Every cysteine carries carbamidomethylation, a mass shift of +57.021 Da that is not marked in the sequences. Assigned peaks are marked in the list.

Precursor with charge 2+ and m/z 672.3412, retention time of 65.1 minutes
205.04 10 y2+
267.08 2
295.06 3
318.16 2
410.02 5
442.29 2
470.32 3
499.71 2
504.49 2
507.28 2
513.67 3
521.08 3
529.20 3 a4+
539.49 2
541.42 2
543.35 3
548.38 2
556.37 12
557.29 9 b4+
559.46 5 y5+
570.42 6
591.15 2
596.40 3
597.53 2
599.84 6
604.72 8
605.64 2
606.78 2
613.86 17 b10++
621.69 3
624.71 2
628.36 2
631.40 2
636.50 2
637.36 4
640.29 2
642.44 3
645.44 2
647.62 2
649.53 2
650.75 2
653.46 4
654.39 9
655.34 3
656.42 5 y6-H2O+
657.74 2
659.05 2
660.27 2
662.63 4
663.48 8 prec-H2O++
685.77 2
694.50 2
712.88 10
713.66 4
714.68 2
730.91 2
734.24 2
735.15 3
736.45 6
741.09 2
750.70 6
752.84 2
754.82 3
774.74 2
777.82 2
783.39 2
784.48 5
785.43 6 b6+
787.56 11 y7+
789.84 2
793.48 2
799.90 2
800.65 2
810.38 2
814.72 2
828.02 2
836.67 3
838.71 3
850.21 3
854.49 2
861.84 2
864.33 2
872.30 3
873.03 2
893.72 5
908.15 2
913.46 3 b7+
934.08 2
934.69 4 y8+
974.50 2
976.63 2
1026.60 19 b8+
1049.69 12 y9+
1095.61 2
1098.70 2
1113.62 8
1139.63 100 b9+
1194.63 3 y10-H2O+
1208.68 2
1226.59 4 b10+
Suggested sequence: MYDFLDKLISV (99%)
Modified residues: none
Chemical formula: C63H98N12O18S
Monoisotopic mass: 1342.6843 Da
Share of listed intensity explained: 47%
Source protein: Large ribosomal subunit protein uL5 (rplE, P12877)
Taxon: Bacillus subtilis
Measured neutral mass: 1342.668 Da
Specificity: one end was not made by the enzyme
Order taken from the database: M1-Y2, L5-D6

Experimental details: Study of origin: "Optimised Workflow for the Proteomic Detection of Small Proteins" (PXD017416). The sample analysed here came from Bacillus subtilis subsp. subtilis str. 168. Conditions of this sample: strain: 168 trp+; material: cells (intracellular proteins); extract: Arg-C digest; method: LTQ Orbitrap Elite, CID. For these spectra the fragmentation method was CID. Fragment masses are of low resolution, good to about 0.5 m/z.